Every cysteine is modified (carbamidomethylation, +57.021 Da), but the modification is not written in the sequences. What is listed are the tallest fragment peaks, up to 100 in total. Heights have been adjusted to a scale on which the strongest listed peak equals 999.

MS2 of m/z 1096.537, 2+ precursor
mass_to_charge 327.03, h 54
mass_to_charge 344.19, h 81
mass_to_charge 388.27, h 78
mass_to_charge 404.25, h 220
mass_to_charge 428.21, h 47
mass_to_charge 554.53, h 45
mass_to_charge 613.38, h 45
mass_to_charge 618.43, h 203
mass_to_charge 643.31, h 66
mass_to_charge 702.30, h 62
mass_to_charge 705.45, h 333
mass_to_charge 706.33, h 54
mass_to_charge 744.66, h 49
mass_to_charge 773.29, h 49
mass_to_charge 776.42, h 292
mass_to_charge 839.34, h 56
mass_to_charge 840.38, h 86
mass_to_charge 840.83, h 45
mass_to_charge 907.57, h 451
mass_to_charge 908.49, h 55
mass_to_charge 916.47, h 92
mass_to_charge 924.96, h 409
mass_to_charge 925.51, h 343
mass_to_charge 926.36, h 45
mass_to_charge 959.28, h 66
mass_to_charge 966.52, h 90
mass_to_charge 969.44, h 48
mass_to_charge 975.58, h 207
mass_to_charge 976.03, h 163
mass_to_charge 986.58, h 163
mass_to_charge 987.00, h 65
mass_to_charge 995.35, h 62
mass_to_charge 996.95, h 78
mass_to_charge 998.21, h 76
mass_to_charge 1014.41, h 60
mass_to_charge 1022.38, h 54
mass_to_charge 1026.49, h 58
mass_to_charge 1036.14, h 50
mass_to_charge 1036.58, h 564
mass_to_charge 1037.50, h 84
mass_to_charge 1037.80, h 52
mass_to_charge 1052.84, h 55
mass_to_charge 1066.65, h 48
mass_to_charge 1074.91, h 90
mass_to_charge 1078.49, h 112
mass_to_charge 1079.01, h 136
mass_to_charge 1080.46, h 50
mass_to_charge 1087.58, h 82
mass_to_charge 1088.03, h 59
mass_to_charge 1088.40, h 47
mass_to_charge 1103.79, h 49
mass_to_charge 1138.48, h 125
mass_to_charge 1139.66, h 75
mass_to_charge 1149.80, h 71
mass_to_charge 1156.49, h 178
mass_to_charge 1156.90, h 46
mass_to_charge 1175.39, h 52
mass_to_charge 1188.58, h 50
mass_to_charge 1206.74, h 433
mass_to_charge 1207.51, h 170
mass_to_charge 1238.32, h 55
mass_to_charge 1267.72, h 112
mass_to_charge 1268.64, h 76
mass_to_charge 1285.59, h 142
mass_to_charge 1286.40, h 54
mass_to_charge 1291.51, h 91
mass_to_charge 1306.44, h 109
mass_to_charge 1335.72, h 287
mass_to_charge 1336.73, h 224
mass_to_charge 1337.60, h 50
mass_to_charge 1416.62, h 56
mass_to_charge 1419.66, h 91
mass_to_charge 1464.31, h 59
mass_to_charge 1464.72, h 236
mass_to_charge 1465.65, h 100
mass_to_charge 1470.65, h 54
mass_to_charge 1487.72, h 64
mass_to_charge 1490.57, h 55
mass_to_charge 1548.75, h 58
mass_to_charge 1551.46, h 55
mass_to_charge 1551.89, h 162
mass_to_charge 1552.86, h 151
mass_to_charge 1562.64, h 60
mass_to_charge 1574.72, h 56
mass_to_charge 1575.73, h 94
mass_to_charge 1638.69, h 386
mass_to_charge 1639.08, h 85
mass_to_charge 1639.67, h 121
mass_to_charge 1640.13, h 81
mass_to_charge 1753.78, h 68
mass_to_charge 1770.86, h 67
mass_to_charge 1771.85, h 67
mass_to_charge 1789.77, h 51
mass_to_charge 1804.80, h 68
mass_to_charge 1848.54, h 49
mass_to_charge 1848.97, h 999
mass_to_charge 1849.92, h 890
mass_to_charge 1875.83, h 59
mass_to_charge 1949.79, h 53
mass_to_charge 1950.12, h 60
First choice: NQTPISSEEGLEMASTISAVK [99%]
Modifications: none | Molecular formula: C91H154N24O36S | Backbone bonds with an ion: 15 of 20 | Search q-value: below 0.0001 | Protein match: Uncharacterized protein (AB1Y20_012875, A0AB34ILZ6) | Protein positions: 136-156 | Organism: Prymnesium parvum
Assigned peaks: 327.03: b3-NH3; 344.19: b3; 404.25: y4; 613.38: a6; 618.43: y6; 705.45: y7; 706.33: y7+i; 776.42: y8 or y15^2; 839.34: b8-H2O; 840.38: b8-NH3; 907.57: y9; 908.49: y9+i; 924.96: y18^2; 966.52: y19-H2O^2; 969.44: b9-NH3; 975.58: y19^2; 986.58: b9; 1026.49: b10-NH3; 1036.58: y10; 1037.50: y10+i; 1087.58: p-H2O^2; 1138.48: b11-H2O; 1149.80: y11; 1156.49: b11; 1188.58: y12-H2O; 1206.74: y12; 1267.72: b12-H2O; 1285.59: b12; 1286.40: b12+i; 1335.72: y13; 1336.73: y13+i; 1416.62: b13; 1464.72: y14; 1465.65: y14+i; 1470.65: b14-NH3; 1487.72: b14; 1551.89: y15; 1552.86: y15+i; 1574.72: b15; 1638.69: y16; 1770.86: b17-H2O; 1848.97: y18; 1849.92: y18+i; 1875.83: b18; 1950.12: y19

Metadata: Material from Prymnesium parvum was analysed. Sample conditions: strain: 12B1; material: lyophilized cell pellet; extract: tryptic peptides (urea/SDS lysate). Proteins were cut into peptides with trypsin. Fragmentation: CID; instrument: Orbitrap Fusion. Fragment tolerance: 0.5 m/z.